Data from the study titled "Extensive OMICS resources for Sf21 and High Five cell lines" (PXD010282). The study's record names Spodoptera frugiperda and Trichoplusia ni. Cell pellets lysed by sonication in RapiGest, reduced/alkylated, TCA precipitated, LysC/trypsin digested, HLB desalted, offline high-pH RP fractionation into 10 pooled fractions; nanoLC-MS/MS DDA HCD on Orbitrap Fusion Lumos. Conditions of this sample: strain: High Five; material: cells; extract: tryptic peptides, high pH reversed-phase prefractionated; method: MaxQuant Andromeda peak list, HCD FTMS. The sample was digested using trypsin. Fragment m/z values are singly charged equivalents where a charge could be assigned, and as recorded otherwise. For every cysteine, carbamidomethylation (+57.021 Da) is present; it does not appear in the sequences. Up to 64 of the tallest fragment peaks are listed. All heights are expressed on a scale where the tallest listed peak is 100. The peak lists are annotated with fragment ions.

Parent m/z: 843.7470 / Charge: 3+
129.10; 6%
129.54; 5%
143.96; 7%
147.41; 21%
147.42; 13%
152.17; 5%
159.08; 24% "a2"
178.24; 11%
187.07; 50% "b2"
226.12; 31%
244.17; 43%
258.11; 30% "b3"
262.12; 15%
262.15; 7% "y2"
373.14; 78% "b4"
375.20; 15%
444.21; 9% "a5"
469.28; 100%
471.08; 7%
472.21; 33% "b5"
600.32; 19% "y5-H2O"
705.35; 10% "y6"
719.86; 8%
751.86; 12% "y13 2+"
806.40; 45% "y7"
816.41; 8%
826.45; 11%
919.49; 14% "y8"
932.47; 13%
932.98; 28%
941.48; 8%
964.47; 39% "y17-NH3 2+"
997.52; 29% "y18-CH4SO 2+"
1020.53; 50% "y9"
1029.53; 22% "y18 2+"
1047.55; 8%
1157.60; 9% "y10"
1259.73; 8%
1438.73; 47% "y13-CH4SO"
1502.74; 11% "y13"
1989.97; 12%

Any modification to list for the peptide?
Yes, it is modified: oxidation on M13.

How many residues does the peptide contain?
The peptide has 23 residues.

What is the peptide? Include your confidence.
DAADVIQEGKPTM(ox)HTITSNELSR (confidence 99%)

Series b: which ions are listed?
b2, b3, b4 and b5.

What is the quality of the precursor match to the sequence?
The mass error is +0.6 ppm, as the calculated m/z is 843.7465.

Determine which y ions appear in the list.
y2, y6, y7, y8, y9, y10, y13 and y18.